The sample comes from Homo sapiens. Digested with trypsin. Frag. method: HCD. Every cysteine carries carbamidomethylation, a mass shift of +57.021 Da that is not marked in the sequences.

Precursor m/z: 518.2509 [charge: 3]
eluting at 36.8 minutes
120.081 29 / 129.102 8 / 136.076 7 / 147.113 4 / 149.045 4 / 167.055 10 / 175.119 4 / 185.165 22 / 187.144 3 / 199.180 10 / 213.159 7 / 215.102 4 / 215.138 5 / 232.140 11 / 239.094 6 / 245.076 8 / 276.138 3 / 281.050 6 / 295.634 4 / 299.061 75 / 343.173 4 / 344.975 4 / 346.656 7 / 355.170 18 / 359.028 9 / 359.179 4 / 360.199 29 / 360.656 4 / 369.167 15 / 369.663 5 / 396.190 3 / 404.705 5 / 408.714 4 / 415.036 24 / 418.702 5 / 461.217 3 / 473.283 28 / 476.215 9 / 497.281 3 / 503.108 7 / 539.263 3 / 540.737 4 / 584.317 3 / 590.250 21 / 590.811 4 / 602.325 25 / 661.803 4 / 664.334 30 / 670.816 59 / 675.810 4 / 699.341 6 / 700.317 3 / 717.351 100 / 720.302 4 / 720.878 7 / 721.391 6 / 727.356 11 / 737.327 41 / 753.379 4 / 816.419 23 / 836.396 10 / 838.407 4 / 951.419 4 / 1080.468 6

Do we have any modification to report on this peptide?
Yes, as follows: oxidation on M1.

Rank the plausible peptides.
M(ox)KGQEFVDEIQGR (very strong)

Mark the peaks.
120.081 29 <imm F> / 129.102 8 <unassigned> / 136.076 7 <unassigned> / 147.113 4 <unassigned> / 149.045 4 <unassigned> / 167.055 10 <unassigned> / 175.119 4 <y1> / 185.165 22 <unassigned> / 187.144 3 <unassigned> / 199.180 10 <unassigned> / 213.159 7 <unassigned> / 215.102 4 <internal-VD> / 215.138 5 <unassigned> / 232.140 11 <y2> / 239.094 6 <unassigned> / 245.076 8 <internal-DE> / 276.138 3 <b2> / 281.050 6 <unassigned> / 295.634 4 <b5^2+> / 299.061 75 <unassigned> / 343.173 4 <y3-NH3> / 344.975 4 <unassigned> / 346.656 7 <unassigned> / 355.170 18 <unassigned> / 359.028 9 <unassigned> / 359.179 4 <y6^2+> / 360.199 29 <y3> / 360.656 4 <b6-NH3^2+> / 369.167 15 <b6^2+> / 369.663 5 <unassigned> / 396.190 3 <unassigned> / 404.705 5 <unassigned> / 408.714 4 <y7^2+> / 415.036 24 <unassigned> / 418.702 5 <b7^2+> / 461.217 3 <b4> / 473.283 28 <y4> / 476.215 9 <b8^2+> / 497.281 3 <unassigned> / 503.108 7 <unassigned> / 539.263 3 <unassigned> / 540.737 4 <b9^2+> / 584.317 3 <y5-H2O> / 590.250 21 <unassigned> / 590.811 4 <unassigned> / 602.325 25 <y5> / 661.803 4 <unassigned> / 664.334 30 <unassigned> / 670.816 59 <unassigned> / 675.810 4 <unassigned> / 699.341 6 <y6-H2O> / 700.317 3 <unassigned> / 717.351 100 <y6> / 720.302 4 <b6-NH3> / 720.878 7 <unassigned> / 721.391 6 <unassigned> / 727.356 11 <unassigned> / 737.327 41 <b6> / 753.379 4 <unassigned> / 816.419 23 <y7> / 836.396 10 <b7> / 838.407 4 <unassigned> / 951.419 4 <b8> / 1080.468 6 <b9>

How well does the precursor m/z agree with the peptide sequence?
The calculated value is m/z 518.2523, and the resulting error is -2.7 ppm.

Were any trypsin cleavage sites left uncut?
The missed-cleavage count is 1, with no cut after K2.

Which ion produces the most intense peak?
m/z 717.351 represents y6, namely the last 6 residues (DEIQGR), charge 1+.